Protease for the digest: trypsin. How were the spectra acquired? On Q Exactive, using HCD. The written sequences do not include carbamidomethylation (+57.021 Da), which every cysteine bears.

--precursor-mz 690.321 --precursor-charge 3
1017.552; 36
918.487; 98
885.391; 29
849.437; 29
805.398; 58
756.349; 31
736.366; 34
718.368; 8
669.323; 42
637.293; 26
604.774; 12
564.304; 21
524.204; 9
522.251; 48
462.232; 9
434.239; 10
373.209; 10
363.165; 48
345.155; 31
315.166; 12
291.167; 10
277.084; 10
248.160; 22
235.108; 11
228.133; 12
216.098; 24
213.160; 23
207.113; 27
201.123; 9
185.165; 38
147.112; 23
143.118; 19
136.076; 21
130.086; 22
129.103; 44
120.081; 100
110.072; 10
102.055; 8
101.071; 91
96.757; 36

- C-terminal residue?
  Lysine, K.

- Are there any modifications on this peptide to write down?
  Yes, this peptide carries oxidation on M11.

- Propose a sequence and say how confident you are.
  IVDGHDVISTM[+15.9949]ESFGSSSGK - 99%

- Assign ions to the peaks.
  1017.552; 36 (n/a)
918.487; 98 (n/a)
885.391; 29 (y9)
849.437; 29 (b8)
805.398; 58 (n/a)
756.349; 31 (y8)
736.366; 34 (b7)
718.368; 8 (n/a)
669.323; 42 (y7)
637.293; 26 (b6)
604.774; 12 (n/a)
564.304; 21 (n/a)
524.204; 9 (n/a)
522.251; 48 (y6)
462.232; 9 (n/a)
434.239; 10 (n/a)
373.209; 10 (n/a)
363.165; 48 (n/a)
345.155; 31 (n/a)
315.166; 12 (n/a)
291.167; 10 (y3)
277.084; 10 (M[+15.9949]E internal)
248.160; 22 (n/a)
235.108; 11 (n/a)
228.133; 12 (n/a)
216.098; 24 (n/a)
213.160; 23 (b2)
207.113; 27 (n/a)
201.123; 9 (IS internal)
185.165; 38 (a2)
147.112; 23 (y1)
143.118; 19 (n/a)
136.076; 21 (n/a)
130.086; 22 (y1-NH3)
129.103; 44 (y1-H2O)
120.081; 100 (imm(F))
110.072; 10 (imm(H))
102.055; 8 (imm(E))
101.071; 91 (n/a)
96.757; 36 (n/a)
Probable second peptide in the scan: FSQVLSNNLETK, 2+, precursor 690.36. Ions: b2 235.11, y2 248.16, b3 363.17, b4 462.23, y6 718.37, y7 805.40, y8 918.49, y9 1017.55